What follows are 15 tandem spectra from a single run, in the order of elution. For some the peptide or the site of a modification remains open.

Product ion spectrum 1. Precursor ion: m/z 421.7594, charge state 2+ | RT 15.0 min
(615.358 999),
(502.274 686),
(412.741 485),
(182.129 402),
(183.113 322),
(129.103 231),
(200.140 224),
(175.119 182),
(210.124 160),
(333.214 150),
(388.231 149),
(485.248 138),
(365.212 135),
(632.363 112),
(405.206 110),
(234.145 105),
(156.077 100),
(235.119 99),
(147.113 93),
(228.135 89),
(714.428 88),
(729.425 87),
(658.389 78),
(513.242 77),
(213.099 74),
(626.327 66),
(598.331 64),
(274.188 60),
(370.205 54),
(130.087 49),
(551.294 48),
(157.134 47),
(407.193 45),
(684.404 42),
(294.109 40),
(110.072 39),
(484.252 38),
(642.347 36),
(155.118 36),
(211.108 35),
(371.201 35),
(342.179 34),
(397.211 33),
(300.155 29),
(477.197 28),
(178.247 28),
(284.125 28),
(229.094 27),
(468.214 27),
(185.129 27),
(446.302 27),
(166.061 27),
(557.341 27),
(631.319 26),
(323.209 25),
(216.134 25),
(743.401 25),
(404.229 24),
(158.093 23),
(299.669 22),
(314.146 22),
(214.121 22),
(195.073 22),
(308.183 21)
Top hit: LAGQQVVK
Probability: 0.55
Measured neutral mass: 841.504 Da
Annotated peaks:
* 147.113 = y1
* 658.389 = y6
* 729.425 = y7
* 185.129 = b2
* 370.205 = b4
* 129.103 = y1-H2O
* 130.087 = y1-NH3
* 157.134 = a2

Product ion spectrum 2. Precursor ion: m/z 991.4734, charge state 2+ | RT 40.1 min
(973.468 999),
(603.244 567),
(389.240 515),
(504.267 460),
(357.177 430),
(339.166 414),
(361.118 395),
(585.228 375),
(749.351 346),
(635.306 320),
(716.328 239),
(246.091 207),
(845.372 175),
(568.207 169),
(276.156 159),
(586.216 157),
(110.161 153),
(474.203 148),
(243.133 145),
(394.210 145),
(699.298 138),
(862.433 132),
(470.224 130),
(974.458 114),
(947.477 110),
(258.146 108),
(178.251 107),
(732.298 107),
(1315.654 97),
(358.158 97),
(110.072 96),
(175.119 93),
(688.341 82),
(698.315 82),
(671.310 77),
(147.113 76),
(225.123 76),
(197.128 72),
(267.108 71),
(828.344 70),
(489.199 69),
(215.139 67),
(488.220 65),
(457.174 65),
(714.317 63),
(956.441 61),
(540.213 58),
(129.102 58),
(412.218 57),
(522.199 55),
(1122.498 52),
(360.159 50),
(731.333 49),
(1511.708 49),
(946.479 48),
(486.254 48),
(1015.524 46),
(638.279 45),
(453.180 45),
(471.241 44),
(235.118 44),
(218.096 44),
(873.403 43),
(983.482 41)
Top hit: AMDNPHGTAAGVFLEHEGK as its M+1 isotope
Probability: 0.45
Measured neutral mass: 1980.932 Da (M+1 peak)
Annotated peaks:
* 147.113 = y1
* 1015.524 = y9
* 1315.654 = y13
* 1122.498 = b12
* 1511.708 = b15
* 129.102 = y1-H2O
* 110.072 = Imm-H

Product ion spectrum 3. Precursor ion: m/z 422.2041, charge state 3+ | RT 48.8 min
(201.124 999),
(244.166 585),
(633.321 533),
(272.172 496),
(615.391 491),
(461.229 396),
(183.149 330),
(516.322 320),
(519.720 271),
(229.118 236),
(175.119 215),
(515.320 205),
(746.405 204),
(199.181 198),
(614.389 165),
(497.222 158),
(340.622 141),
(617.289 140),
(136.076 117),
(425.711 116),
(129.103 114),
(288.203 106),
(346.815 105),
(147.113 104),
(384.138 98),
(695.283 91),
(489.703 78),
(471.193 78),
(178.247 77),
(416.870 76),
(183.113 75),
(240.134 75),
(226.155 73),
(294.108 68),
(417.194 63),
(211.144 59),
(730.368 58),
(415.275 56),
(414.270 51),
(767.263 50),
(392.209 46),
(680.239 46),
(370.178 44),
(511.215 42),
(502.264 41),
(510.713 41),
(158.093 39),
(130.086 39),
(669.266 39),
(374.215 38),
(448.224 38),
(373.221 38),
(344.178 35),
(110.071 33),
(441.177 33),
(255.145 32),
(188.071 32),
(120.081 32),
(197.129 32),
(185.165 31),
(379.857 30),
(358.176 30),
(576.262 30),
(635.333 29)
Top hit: LLPGAPAGYDPR with a calcium ion in place of two protons (+37.947 Da); the site is not settled
Probability: 0.40
Measured neutral mass: 1263.590 Da
Annotated peaks:
* 175.119 = y1
* 272.172 = y2
* 471.193 = y9++
* 519.720 = y10++
* 346.815 = y10+++
* 576.262 = y11++
* 158.093 = y1-NH3
* 255.145 = y2-NH3
* 510.713 = y10-H2O++
* 199.181 = a2
* 136.076 = Imm-Y
* 511.215 = y10-H2O++ isotope

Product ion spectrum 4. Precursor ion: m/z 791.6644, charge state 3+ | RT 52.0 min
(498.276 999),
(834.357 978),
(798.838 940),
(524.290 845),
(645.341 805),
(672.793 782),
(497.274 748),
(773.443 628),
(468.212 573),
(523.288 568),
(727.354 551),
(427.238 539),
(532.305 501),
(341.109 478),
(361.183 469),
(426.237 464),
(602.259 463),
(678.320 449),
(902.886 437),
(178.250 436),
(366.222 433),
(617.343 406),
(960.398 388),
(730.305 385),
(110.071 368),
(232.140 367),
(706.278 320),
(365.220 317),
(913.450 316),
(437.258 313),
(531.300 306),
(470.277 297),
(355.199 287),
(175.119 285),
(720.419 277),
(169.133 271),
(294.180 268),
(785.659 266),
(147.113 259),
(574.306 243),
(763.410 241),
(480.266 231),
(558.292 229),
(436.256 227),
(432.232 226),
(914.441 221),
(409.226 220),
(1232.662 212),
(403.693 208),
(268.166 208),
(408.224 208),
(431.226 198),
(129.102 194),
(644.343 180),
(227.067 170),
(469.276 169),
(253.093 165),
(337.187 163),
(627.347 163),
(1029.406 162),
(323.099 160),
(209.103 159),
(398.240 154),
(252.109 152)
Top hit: EN(-17.03)NIDHAHDFFDESSRDEGR
Probability: 0.50
Competing matches: ENN(-17.03)IDHAHDFFDESSRDEGR, probability 0.25
The site of the modification is ambiguous.
Measured neutral mass: 2371.971 Da
Annotated peaks for the first candidate:
* 175.119 = y1
* 232.140 = y2
* 361.183 = y3
* 403.693 = y7++
* 468.212 = y8++
* 672.793 = y11++
* 730.305 = y12++
* 798.838 = y13++
* 834.357 = y14++
* 902.886 = y15++
* 960.398 = y16++
* 227.067 = b2
* 341.109 = b3
* 706.278 = b6
* 1029.406 = b9
* 323.099 = b3-H2O
* 785.659 = precursor-H2O+++
* 110.071 = Imm-H

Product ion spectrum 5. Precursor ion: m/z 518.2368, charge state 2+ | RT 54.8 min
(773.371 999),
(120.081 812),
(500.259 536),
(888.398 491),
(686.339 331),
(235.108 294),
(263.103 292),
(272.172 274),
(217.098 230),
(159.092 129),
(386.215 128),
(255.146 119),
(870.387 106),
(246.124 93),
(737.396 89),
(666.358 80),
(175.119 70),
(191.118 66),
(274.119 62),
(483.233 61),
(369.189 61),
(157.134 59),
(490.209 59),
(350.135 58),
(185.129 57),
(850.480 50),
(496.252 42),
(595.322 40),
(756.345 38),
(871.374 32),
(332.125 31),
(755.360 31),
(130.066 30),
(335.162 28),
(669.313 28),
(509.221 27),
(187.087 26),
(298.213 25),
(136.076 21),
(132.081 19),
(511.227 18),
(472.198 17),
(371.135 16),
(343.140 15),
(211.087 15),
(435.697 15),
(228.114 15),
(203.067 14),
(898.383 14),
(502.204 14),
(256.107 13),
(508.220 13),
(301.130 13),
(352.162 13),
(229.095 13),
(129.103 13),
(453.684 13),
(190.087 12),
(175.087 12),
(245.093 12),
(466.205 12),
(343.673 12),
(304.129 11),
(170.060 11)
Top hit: FDSWNNPR
Probability: 0.99
Theoretical neutral mass: 1034.4570 Da; Share of listed intensity explained: 82%; Measured neutral mass: 1034.459 Da
Annotated peaks:
* 175.119 = y1
* 272.172 = y2
* 386.215 = y3
* 500.259 = y4
* 686.339 = y5
* 343.673 = y5++
* 773.371 = y6
* 888.398 = y7
* 263.103 = b2
* 350.135 = b3
* 255.146 = y2-NH3
* 369.189 = y3-NH3
* 483.233 = y4-NH3
* 669.313 = y5-NH3
* 335.162 = y5-NH3++
* 755.360 = y6-H2O
* 756.345 = y6-NH3
* 870.387 = y7-H2O
* 871.374 = y7-NH3
* 435.697 = y7-H2O++
* 245.093 = b2-H2O
* 332.125 = b3-H2O
* 235.108 = a2
* 203.067 = int DS
* 229.095 = int NN
* 246.124 = int SW-CO
* 256.107 = int SW-H2O
* 274.119 = int SW
* 301.130 = int WN
* 502.204 = int SWNN
* 120.081 = Imm-F
* 159.092 = Imm-W

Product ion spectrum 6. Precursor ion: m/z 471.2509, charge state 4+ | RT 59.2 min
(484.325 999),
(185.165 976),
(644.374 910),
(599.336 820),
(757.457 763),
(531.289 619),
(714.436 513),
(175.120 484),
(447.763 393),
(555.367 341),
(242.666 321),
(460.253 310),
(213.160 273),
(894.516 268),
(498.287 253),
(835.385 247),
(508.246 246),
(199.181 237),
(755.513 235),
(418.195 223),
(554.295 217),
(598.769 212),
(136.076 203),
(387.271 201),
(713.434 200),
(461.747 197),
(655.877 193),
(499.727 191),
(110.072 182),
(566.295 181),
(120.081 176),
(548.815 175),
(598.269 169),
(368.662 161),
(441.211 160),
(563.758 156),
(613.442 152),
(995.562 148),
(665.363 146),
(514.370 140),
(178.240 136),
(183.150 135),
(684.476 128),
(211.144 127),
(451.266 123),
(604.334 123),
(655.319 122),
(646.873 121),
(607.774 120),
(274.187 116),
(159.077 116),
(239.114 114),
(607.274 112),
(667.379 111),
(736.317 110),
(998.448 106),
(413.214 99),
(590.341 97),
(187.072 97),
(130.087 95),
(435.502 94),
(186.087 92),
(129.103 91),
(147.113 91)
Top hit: GHQEHFVYQSLAPLVR as its M+1 isotope
Probability: 0.98
Theoretical neutral mass: 1879.9693 Da; Share of listed intensity explained: 32%; Measured neutral mass: 1880.974 Da (M+1 peak)
Annotated peaks:
* 175.120 = y1
* 274.187 = y2
* 387.271 = y3
* 484.325 = y4
* 242.666 = y4++
* 555.367 = y5
* 646.873 = y11++
* 736.317 = b6
* 368.662 = b6++
* 835.385 = b7
* 418.195 = b7++
* 998.448 = b8
* 499.727 = b8++
* 563.758 = b9++
* 607.274 = b10++
* 598.269 = b10-H2O++
* 110.072 = Imm-H
* 120.081 = Imm-F
* 136.076 = Imm-Y
* 598.769 = b10-H2O++ isotope
* 607.774 = b10++ isotope

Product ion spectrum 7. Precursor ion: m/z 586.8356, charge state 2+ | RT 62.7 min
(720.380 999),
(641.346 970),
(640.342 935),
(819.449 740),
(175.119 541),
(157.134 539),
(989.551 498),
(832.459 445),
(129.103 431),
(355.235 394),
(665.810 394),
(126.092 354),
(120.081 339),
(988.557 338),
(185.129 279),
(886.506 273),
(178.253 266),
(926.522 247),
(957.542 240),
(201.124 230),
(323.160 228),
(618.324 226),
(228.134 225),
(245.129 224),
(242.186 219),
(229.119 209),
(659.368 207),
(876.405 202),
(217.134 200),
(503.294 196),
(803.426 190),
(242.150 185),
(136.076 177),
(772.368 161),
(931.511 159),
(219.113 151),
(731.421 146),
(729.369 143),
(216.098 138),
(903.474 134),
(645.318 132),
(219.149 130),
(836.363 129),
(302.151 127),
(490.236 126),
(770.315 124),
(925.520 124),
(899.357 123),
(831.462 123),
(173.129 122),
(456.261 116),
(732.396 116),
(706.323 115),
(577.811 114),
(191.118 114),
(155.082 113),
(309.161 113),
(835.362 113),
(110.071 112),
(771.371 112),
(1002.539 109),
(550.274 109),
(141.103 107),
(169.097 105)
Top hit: ALGVTIN(+0.98)LNTR
Probability: 0.98
Theoretical neutral mass: 1171.6561 Da; Share of listed intensity explained: 18%; Measured neutral mass: 1171.657 Da
Annotated peaks:
* 175.119 = y1
* 503.294 = y4
* 618.324 = y5
* 832.459 = y7
* 931.511 = y8
* 988.557 = y9
* 185.129 = b2
* 242.150 = b3
* 157.134 = a2

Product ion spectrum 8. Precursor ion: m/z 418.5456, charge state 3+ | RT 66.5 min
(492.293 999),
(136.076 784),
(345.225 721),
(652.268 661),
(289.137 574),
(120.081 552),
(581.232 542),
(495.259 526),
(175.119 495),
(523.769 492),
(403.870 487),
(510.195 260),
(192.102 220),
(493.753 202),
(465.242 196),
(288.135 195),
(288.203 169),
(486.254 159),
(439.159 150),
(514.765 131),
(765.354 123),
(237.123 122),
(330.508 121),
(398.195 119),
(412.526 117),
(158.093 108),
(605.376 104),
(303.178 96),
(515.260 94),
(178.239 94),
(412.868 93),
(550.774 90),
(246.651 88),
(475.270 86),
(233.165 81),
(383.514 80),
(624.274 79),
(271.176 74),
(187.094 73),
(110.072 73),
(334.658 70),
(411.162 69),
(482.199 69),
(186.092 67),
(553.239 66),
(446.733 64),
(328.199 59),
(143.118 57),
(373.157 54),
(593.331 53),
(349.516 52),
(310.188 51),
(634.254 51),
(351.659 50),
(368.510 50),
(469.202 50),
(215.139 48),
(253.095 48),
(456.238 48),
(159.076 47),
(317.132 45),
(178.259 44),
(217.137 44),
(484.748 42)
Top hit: YTPVAGIPELR, carrying a calcium ion in place of two protons (+37.947 Da) at an undetermined site
Probability: 0.40
Measured neutral mass: 1252.615 Da
Annotated peaks:
* 175.119 = y1
* 288.203 = y2
* 446.733 = y8++
* 495.259 = y9++
* 330.508 = y9+++
* 158.093 = y1-NH3
* 271.176 = y2-NH3
* 486.254 = y9-H2O++
* 237.123 = a2
* 412.868 = precursor-NH3+++
* 136.076 = Imm-Y

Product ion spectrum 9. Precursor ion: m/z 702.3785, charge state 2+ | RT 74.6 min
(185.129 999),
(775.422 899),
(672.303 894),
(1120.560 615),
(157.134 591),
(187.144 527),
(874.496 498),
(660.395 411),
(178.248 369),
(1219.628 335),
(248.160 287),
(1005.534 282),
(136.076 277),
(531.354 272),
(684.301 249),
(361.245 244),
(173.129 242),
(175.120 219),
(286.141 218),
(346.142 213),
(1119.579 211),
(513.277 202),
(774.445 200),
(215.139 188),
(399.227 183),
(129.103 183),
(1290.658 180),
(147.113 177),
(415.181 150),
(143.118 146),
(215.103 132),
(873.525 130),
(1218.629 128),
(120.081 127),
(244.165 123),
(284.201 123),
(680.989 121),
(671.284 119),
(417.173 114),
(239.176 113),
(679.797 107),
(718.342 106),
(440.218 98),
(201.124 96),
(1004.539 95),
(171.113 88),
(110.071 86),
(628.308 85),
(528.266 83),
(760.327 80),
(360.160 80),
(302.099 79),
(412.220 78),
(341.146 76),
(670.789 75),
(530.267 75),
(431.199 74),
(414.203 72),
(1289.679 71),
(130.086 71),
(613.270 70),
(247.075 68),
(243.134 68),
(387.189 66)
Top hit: IAVDMVN(+0.98)EGLITK
Probability: 0.99
Theoretical neutral mass: 1402.7378 Da; Share of listed intensity explained: 60%; Measured neutral mass: 1402.742 Da
Annotated peaks:
* 147.113 = y1
* 248.160 = y2
* 361.245 = y3
* 531.354 = y5
* 660.395 = y6
* 775.422 = y7
* 874.496 = y8
* 1005.534 = y9
* 1120.560 = y10
* 1219.628 = y11
* 1290.658 = y12
* 185.129 = b2
* 284.201 = b3
* 399.227 = b4
* 530.267 = b5
* 129.103 = y1-H2O
* 130.086 = y1-NH3
* 157.134 = a2
* 143.118 = int AV-CO
* 171.113 = int AV
* 187.144 = int IT-CO
* 215.103 = int VD
* 215.139 = int IT
* 247.075 = int DM
* 286.141 = int AVD
* 302.099 = int N(+0.98)EG
* 346.142 = int VDM
* 415.181 = int N(+0.98)EGL

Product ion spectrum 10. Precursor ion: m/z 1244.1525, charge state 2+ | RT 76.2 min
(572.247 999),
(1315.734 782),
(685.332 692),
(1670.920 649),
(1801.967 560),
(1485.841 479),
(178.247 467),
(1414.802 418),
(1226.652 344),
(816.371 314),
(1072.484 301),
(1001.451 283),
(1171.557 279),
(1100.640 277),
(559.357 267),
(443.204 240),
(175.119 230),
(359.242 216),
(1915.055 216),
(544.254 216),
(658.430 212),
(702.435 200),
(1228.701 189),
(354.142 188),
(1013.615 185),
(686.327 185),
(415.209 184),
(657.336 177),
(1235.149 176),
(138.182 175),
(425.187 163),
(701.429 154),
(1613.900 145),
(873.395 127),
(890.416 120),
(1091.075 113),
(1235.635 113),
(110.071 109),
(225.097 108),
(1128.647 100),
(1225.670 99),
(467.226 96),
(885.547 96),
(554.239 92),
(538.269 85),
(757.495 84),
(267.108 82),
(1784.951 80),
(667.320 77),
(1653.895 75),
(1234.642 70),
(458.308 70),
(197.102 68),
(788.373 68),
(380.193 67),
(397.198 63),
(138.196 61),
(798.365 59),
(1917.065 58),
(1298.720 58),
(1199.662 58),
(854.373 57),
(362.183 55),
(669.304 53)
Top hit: FASHEIMGQAVSQSGAQVVTVALR as its M+1 isotope
Probability: 0.50
Competing matches: FASHELMGQAVSQSGAQVVTVALR as its M+1 isotope, probability 0.50
These differ only by I and L, which have the same mass.
Measured neutral mass: 2486.290 Da (M+1 peak)
Annotated peaks for the first candidate:
* 175.119 = y1
* 359.242 = y3
* 458.308 = y4
* 559.357 = y5
* 658.430 = y6
* 757.495 = y7
* 885.547 = y8
* 1013.615 = y10
* 1100.640 = y11
* 1228.701 = y12
* 1315.734 = y13
* 1414.802 = y14
* 1485.841 = y15
* 1613.900 = y16
* 1670.920 = y17
* 1801.967 = y18
* 1915.055 = y19
* 1091.075 = y21++
* 443.204 = b4
* 572.247 = b5
* 685.332 = b6
* 816.371 = b7
* 873.395 = b8
* 1001.451 = b9
* 1072.484 = b10
* 1171.557 = b11
* 1653.895 = y17-NH3
* 554.239 = b5-H2O
* 667.320 = b6-H2O
* 798.365 = b7-H2O
* 415.209 = a4
* 544.254 = a5
* 657.336 = a6
* 788.373 = a7
* 1234.642 = precursor-H2O++
* 197.102 = int SH-CO
* 225.097 = int SH
* 267.108 = int HE
* 354.142 = int SHE
* 362.183 = int HEI-H2O
* 380.193 = int HEI
* 467.226 = int SHEI
* 110.071 = Imm-H
* 1235.149 = precursor-H2O++ isotope

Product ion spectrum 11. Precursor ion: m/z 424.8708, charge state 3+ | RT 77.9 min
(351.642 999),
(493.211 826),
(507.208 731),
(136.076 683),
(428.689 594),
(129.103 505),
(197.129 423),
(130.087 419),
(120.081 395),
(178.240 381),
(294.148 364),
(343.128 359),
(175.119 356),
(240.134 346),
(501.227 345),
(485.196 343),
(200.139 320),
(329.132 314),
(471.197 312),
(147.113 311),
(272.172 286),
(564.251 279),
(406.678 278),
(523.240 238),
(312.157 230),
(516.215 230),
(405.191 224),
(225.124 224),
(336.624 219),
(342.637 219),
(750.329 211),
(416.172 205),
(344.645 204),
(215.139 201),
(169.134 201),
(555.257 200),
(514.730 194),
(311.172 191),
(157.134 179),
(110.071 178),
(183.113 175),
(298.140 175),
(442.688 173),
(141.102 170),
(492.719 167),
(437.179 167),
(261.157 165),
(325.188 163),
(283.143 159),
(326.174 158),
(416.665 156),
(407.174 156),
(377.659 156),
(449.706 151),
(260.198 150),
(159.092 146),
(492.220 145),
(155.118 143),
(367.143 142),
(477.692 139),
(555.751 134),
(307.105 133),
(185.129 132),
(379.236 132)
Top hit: NIFAMTPAELK, carrying a calcium ion in place of two protons (+37.947 Da) at an undetermined site
Probability: 0.40
Measured neutral mass: 1271.591 Da
Annotated peaks:
* 147.113 = y1
* 260.198 = y2
* 298.140 = y5++
* 449.706 = y8++
* 523.240 = y9++
* 129.103 = y1-H2O
* 130.087 = y1-NH3
* 514.730 = y9-NH3++
* 200.139 = a2
* 120.081 = Imm-F

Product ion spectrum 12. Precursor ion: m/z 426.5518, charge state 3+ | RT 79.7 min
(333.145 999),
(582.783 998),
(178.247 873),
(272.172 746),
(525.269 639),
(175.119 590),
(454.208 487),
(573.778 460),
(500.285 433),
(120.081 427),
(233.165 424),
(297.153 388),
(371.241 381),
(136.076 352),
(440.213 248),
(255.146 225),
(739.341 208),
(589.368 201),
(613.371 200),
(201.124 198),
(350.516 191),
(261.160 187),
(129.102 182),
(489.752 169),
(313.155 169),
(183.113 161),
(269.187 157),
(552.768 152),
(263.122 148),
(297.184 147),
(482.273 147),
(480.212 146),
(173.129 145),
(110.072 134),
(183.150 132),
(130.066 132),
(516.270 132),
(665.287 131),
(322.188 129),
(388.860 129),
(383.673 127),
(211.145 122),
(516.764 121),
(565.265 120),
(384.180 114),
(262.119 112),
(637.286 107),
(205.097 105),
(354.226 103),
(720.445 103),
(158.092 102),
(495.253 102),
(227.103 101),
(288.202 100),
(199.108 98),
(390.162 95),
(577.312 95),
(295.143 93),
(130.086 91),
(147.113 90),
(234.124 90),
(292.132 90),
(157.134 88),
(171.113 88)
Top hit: LDAVIDIEVPR with a calcium ion in place of two protons (+37.947 Da) (unlocalised)
Probability: 0.90
Measured neutral mass: 1276.634 Da
Annotated peaks:
* 175.119 = y1
* 272.172 = y2
* 371.241 = y3
* 500.285 = y4
* 613.371 = y5
* 383.673 = y6++
* 440.213 = y7++
* 489.752 = y8++
* 525.269 = y9++
* 350.516 = y9+++
* 582.783 = y10++
* 388.860 = y10+++
* 665.287 = b6
* 158.092 = y1-NH3
* 255.146 = y2-NH3
* 482.273 = y4-H2O
* 516.270 = y9-H2O++
* 516.764 = y9-NH3++
* 573.778 = y10-H2O++
* 201.124 = a2
* 637.286 = a6
* 171.113 = int AV

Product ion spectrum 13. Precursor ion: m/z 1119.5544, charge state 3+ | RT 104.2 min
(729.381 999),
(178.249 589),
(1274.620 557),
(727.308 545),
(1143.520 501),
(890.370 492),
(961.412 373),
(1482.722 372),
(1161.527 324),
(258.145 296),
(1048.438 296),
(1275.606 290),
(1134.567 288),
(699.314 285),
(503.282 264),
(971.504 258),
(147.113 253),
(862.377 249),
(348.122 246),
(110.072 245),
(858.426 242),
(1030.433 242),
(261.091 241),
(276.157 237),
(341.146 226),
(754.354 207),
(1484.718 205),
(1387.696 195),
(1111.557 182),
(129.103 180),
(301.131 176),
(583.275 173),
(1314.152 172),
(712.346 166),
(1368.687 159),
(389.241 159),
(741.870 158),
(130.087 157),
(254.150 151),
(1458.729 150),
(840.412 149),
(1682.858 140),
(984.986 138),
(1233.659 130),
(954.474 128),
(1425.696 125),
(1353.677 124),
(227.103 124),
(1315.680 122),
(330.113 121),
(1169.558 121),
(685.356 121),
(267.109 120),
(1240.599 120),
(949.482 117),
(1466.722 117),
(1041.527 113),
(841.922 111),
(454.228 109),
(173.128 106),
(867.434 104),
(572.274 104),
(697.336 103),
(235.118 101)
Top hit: MESLEHYASIILASQSLGGPHYLEPENLEK as its M+1 isotope
Probability: 0.99
Theoretical neutral mass: 3354.6442 Da; Share of listed intensity explained: 85%; Measured neutral mass: 3355.641 Da (M+1 peak)
Annotated peaks:
* 147.113 = y1
* 276.157 = y2
* 389.241 = y3
* 503.282 = y4
* 729.381 = y6
* 858.426 = y7
* 971.504 = y8
* 1134.567 = y9
* 1368.687 = y11
* 1425.696 = y12
* 1482.722 = y13
* 741.870 = y13++
* 1682.858 = y15
* 841.922 = y15++
* 949.482 = y17++
* 984.986 = y18++
* 1041.527 = y19++
* 1233.659 = y23++
* 261.091 = b2
* 348.122 = b3
* 727.308 = b6
* 890.370 = b7
* 961.412 = b8
* 1048.438 = b9
* 1161.527 = b10
* 1274.620 = b11
* 1387.696 = b12
* 1458.729 = b13
* 1111.557 = b21++
* 1314.152 = b24++
* 129.103 = y1-H2O
* 130.087 = y1-NH3
* 258.145 = y2-H2O
* 712.346 = y6-NH3
* 840.412 = y7-H2O
* 954.474 = y8-NH3
* 330.113 = b3-H2O
* 1030.433 = b9-H2O
* 1143.520 = b10-H2O
* 685.356 = b12-H2O++
* 1240.599 = b23-H2O++
* 1353.677 = b25-H2O++
* 699.314 = a6
* 862.377 = a7
* 227.103 = int EP
* 235.118 = int PH
* 267.109 = int EH
* 301.131 = int HY
* 341.146 = int PEN
* 454.228 = int PENL
* 583.275 = int PENLE
* 110.072 = Imm-H

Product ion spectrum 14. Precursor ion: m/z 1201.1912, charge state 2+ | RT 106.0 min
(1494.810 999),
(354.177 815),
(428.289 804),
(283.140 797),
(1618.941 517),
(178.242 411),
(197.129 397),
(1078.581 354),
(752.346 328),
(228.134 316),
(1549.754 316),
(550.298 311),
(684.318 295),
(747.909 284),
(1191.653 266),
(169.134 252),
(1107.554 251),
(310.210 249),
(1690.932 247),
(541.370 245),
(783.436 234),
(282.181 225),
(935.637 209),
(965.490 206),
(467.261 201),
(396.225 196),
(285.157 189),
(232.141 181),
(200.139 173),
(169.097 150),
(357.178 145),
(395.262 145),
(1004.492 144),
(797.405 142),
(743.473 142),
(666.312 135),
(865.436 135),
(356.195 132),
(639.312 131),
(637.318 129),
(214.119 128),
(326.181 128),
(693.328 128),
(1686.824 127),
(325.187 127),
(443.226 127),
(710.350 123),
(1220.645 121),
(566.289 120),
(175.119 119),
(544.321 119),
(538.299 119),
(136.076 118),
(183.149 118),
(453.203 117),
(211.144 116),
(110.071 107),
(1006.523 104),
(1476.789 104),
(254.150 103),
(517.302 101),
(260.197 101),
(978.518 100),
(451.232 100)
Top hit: AAAAASLNLPLATGDEPLAIIPALK
Probability: 0.90
Theoretical neutral mass: 2400.3628 Da; Share of listed intensity explained: 19%; Measured neutral mass: 2400.368 Da
Annotated peaks:
* 260.197 = y2
* 428.289 = y4
* 541.370 = y5
* 935.637 = y9
* 1618.941 = y16
* 214.119 = b3
* 285.157 = b4
* 356.195 = b5
* 443.226 = b6
* 783.436 = b9
* 538.299 = b7-H2O

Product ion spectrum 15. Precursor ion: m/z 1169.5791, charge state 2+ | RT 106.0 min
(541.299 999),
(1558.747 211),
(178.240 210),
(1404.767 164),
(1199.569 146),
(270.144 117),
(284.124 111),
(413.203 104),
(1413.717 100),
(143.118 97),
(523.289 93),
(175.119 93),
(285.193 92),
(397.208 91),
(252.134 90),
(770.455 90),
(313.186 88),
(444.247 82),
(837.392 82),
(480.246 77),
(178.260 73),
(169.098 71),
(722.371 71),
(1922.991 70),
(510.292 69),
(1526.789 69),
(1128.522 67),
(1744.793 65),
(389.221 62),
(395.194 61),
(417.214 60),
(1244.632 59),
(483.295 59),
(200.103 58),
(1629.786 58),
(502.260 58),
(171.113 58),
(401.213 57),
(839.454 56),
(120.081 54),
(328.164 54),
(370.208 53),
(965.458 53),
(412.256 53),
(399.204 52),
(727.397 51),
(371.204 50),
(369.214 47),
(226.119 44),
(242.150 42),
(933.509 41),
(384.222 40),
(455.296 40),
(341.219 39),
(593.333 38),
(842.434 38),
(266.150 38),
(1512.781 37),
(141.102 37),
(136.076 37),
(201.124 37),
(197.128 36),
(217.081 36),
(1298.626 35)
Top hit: AGAQEVDFDPLNFYPAAVSGIR as its M+1 isotope
Probability: 0.75
Measured neutral mass: 2337.144 Da (M+1 peak)
Annotated peaks:
* 175.119 = y1
* 770.455 = y8
* 933.509 = y9
* 1404.767 = y13
* 200.103 = b3
* 328.164 = b4
* 120.081 = Imm-F
* 136.076 = Imm-Y

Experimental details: The sample was prepared from Moorella thermoacetica ATCC 39073. The sample: strain: ATCC 39073. Cleaved with trypsin. Fragmentation: HCD; instrument: Orbitrap Fusion Lumos.